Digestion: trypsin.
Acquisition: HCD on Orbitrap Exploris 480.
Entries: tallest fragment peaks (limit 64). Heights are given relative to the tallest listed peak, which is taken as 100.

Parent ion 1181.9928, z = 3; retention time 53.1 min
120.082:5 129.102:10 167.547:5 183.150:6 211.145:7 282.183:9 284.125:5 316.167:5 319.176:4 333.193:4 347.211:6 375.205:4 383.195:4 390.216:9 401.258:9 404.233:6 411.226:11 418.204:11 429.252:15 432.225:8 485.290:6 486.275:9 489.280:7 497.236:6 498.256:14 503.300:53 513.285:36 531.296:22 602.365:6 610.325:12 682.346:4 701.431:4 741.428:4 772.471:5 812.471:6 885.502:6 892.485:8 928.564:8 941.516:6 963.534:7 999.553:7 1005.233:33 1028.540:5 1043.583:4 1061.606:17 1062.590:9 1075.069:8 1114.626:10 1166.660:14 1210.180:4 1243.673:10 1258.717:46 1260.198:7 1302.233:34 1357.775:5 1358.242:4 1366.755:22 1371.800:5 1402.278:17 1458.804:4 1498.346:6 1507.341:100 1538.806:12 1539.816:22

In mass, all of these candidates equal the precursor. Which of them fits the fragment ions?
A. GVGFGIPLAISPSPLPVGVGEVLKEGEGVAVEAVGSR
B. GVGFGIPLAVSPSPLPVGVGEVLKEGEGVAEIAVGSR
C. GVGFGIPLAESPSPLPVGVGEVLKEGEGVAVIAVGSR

C, that is, GVGFGIPLAESPSPLPVGVGEVLKEGEGVAVIAVGSR.

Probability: 99%
Peak labels:
120.082 → immonium F
129.102 → a2
183.150 → internal IP-CO
211.145 → internal IP
282.183 → internal PLA
319.176 → y3
375.205 → internal GFGI
390.216 → a5
411.226 → internal PLAE
418.204 → b5
489.280 → y5
498.256 → internal PLAES
503.300 → a6
513.285 → b6-H2O
531.296 → b6
602.365 → y6
701.431 → y7
741.428 → b8
772.471 → y8
812.471 → b9
885.502 → y18++
928.564 → y10
941.516 → b10
963.534 → y20++
1028.540 → b11
1061.606 → y22++
1114.626 → y12
1166.660 → y24++
1210.180 → y25++
1243.673 → y13
1258.717 → y26++
1302.233 → y27++
1358.242 → y28-NH3++
1366.755 → y28++
1402.278 → y29++
1458.804 → y30++
1498.346 → y31-H2O++
1507.341 → y31++